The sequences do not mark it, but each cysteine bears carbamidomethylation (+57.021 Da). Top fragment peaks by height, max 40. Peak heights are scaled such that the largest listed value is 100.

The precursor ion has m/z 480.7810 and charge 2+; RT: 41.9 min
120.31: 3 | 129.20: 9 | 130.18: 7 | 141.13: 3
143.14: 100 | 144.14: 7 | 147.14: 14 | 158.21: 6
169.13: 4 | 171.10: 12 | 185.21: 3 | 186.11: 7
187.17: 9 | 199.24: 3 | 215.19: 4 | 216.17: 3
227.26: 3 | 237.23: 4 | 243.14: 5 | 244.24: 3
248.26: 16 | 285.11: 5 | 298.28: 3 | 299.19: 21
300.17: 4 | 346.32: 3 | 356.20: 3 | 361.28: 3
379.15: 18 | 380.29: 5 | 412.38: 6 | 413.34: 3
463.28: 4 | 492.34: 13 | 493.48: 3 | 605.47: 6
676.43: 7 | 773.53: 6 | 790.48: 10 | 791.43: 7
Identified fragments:
- 147.14: y1 +K
- 248.26: y2 +T
- 379.15: y3 +M
- 492.34: y4 +I
- 605.47: y5 +L
- 676.43: y6 +A
- 790.48: y7 +N
- 171.10: b2 +GI
- 285.11: b3 +N
- 356.20: b4 +A
- 129.20: y1-H2O
- 361.28: y3-H2O
- 773.53: y7-NH3
- 143.14: a2
- 380.29: y3 iso1
- 493.48: y4 iso1
Match: GINALIMTK
Estimated confidence: almost certain, 99%
Close rivals: -
Modified residues: none | Molecular formula: C42H77N11O12S | Precursor error: +0.1 ppm | Cleavages seen: 7 of 8 | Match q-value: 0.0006

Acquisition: Species of origin: Flavobacterium sp. 316. Conditions of this sample: strain: DSM2064 (UW101); treatment: phosphate deplete; dose: 50 µM KH2PO4; medium: Minimal A medium with glucose. Protein digestion was performed with trypsin. The peptides were measured on Orbitrap Fusion ETD. Fragment tolerance: 0.5 m/z.